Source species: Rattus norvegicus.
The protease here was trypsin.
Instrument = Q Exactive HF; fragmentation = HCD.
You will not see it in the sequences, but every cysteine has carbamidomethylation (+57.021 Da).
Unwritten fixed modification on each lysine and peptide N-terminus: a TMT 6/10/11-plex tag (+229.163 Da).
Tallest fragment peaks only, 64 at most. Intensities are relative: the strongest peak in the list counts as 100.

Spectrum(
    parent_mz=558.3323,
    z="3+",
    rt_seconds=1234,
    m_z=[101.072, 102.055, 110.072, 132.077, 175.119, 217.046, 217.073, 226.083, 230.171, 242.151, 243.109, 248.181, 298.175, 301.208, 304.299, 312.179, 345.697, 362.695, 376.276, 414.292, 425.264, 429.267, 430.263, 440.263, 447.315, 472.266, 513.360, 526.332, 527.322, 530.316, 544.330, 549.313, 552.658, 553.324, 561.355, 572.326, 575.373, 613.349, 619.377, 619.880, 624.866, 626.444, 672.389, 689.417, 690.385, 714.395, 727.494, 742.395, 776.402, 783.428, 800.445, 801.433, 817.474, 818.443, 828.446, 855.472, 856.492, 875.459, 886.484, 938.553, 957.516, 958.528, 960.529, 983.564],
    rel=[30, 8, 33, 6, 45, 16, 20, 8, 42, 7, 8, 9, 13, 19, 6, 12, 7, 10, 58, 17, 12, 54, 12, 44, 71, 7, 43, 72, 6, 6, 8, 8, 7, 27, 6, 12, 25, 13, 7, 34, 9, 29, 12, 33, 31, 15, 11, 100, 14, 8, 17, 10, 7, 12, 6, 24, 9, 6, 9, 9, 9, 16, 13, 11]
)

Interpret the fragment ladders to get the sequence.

Precursor m/z = 558.3323, charge = 3+, neutral mass = 1671.975 Da.

y fragments, read from the C-terminus, starting with one water and one proton (19.018):
y1 175.119: +156.101 = R
y2 312.179: +137.060 = H
y3 425.264: +113.085 = L/I
y4 553.324: +128.060 = Q
y5 690.385: +137.061 = H
y6 818.443: +128.058 = Q
MH+ minus the last y ion: 854.54 = a gap, left open

Here is the b series, read from the N-terminus and starting from a proton (1.007):
b1 301.208: +300.201 = A with the terminal +229.16
b2 414.292: +113.084 = L/I
b3 513.360: +99.068 = V
b4 626.444: +113.084 = L/I
b5 727.494: +101.050 = T

Joining the ladders at b 727.494 and y 818.443: 128.05 = Q

The peptide AIVITQQHQIHR is the match, with a theoretical mass of 1671.974 Da. Telling L from I takes more than these masses.

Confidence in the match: firm, 99%
Annotated peaks:
175.119,y1
312.179,y2
425.264,y3
553.324,y4
690.385,y5
345.697,y5++
818.443,y6
301.208,b1
414.292,b2
513.360,b3
626.444,b4
727.494,b5
624.866,b9++
552.658,precursor-NH3+++
101.072,immonium Q
110.072,immonium H
230.171,tag ion